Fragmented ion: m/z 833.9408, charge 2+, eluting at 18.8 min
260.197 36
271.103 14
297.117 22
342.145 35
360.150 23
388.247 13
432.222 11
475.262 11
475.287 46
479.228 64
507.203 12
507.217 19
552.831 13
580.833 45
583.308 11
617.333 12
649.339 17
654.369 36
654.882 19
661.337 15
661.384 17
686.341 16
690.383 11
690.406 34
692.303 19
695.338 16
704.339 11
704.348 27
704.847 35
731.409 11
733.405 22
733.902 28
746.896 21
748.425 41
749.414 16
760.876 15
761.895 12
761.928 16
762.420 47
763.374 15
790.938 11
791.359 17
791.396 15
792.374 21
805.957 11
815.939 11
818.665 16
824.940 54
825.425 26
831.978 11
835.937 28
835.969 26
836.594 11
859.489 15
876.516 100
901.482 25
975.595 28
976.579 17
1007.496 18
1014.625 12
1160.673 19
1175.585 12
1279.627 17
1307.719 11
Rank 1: SGGSAFGQVKSSVSQIK [0.99]
Molecular formula: C71H119N21O25
Precursor error: -0.9 ppm
Bond coverage: 12 of 16
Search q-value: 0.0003
Ion assignments: 876.516 -> y8, 479.228 -> a6, 824.940 -> precursor-H2O++, 475.287 -> y4, 580.833 -> y11++, 748.425 -> y7, 654.369 -> y12++, 260.197 -> y2, 342.145 -> b5-H2O, 704.847 -> b15++ M+1, 733.902 -> y14++ M+1, 975.595 -> y9, 704.348 -> b15++, 825.425 -> precursor-NH3++, 360.150 -> b5, 733.405 -> y14++, 507.217 -> b6, 692.303 -> b8, 1160.673 -> y11, 661.384 -> y6, 1279.627 -> b14, 791.359 -> b9, 695.338 -> b15-H2O++, 761.928 -> y15++, 760.876 -> b16++, 763.374 -> a9, 859.489 -> y8-NH3, 271.103 -> b4-H2O, 1175.585 -> b13-NH3, 1307.719 -> y12, 432.222 -> internal FGQV

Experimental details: Species sampled: Mus musculus. Conditions of this sample: material: muscle; extract: endogenous peptide extract. The analysis was done without digesting the sample with a protease. The experiment used timsTOF HT as its mass spectrometer.